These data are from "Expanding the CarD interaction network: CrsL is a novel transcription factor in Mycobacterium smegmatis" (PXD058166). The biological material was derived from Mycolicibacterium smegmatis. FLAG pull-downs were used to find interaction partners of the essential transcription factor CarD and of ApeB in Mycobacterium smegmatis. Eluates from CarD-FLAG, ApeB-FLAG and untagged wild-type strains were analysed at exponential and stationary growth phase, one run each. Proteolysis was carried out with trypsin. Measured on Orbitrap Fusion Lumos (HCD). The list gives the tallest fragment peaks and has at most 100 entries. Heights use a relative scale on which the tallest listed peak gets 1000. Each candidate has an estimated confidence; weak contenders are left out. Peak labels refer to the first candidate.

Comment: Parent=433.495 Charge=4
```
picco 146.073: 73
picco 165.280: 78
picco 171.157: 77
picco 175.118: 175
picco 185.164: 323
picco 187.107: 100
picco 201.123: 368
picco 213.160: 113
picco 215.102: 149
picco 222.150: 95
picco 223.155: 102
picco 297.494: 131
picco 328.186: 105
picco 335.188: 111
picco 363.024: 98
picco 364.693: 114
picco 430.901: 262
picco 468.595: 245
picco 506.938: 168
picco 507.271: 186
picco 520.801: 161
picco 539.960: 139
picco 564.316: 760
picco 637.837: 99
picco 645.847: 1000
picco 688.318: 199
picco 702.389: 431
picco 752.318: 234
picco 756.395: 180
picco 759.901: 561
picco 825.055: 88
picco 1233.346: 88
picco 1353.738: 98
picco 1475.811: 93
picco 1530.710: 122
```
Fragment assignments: 175.118 y1+, 185.164 a2+, 187.107 VD-CO internal, 213.160 b2+, 215.102 VD internal, 328.186 b3+, 430.901 y10+++, 468.595 y11+++, 506.938 y12+++, 507.271 y12+++ isotope, 520.801 y8++, 539.960 y13+++, 564.316 y9++, 645.847 y10++, 702.389 y11++, 756.395 y6+, 759.901 y12++
Leading candidate: LVDLYSKRPQVQER
Estimated confidence: secure
Runners-up: nothing close
PTMs: none
Calculated mass: 1729.9475 Da
Matched intensity: 69%
Backbone bonds with an ion: 8 of 13
Protein's organism: Mycolicibacterium smegmatis